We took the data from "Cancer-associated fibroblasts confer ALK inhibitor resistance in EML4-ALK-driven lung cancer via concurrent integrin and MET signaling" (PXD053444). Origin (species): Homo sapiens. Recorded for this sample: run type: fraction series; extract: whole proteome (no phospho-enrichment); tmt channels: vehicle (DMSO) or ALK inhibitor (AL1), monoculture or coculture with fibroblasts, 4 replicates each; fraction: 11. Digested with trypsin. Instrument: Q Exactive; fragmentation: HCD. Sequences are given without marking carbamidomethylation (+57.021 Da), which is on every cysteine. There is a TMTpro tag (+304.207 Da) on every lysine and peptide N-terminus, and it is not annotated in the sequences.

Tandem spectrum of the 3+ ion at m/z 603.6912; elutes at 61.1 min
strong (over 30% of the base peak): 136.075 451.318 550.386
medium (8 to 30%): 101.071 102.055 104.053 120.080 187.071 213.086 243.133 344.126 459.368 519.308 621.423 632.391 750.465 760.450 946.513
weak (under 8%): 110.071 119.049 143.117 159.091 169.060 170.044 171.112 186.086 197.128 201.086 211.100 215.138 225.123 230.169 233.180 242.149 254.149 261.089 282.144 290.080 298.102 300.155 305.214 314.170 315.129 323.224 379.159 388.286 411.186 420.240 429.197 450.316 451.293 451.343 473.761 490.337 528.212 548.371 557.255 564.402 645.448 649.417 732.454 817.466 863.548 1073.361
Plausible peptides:
- DVLQGELEAVK 99%
Modifications: only the fixed ones
Calculated mass: 1808.0541 Da
Precursor error: -1.3 ppm
Matched intensity: 67%
Bonds covered: 10 of 10
Source protein: C-Jun-amino-terminal kinase-interacting protein 4 (SPAG9, O60271)
Protein positions: 446-456
Organism: Homo sapiens
Stretches of unproven order: none
Marked peaks: immonium Q = 101.07 | immonium E = 102.06 | int. AV-CO = 143.12 | int. GE-H2O = 169.06 | int. AV = 171.11 | int. QG = 186.09 | int. GE = 187.07 | int. EA = 201.09 | int. EL-CO = 215.14 | int. EL-H2O = 225.12 | int. LQ = 242.15 | int. EL = 243.13 | int. GEL-H2O = 282.14 | int. GEL = 300.16 | intact tag = 305.21 | int. LEA = 314.17 | int. QGE = 315.13 | b1 = 420.24 | int. GELE = 429.20 | y1 = 451.32 | b2 = 519.31 | y2 = 550.39 | y3 = 621.42 | b3 = 632.39 | y4-H2O = 732.45 | y4 = 750.47 | b4 = 760.45 | b5 = 817.47 | y5 = 863.55 | b6 = 946.51